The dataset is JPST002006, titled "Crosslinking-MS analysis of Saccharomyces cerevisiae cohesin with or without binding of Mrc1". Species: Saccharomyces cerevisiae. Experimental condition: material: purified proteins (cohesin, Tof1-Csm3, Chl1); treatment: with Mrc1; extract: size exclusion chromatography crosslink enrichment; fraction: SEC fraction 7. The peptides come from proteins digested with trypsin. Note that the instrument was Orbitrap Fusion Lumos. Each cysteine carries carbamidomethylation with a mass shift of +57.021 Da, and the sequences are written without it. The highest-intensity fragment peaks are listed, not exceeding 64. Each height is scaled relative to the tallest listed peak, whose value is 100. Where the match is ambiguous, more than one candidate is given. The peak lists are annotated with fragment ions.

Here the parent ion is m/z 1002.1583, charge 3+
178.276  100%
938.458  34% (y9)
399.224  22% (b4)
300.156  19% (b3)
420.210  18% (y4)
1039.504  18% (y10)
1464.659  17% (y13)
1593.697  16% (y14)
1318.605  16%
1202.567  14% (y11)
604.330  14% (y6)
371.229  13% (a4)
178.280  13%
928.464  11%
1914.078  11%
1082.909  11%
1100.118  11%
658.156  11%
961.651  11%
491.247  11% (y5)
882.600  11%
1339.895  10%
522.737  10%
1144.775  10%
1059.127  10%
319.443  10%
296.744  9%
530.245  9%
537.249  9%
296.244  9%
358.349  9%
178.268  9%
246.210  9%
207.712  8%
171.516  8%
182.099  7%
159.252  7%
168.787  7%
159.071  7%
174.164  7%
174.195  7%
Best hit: ADIVVTEADLITAVEFDYTGNYLATGDK (90%)
Molecular formula: C134H206N30O48
Calculated monoisotopic mass: 3003.4601 Da
Backbone bonds with an ion: 10 of 27
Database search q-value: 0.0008
Taxon: Saccharomyces cerevisiae
Order not shown by the fragments: A1-I3, V5-V14, F16-D17, G20-Y22, T25-K28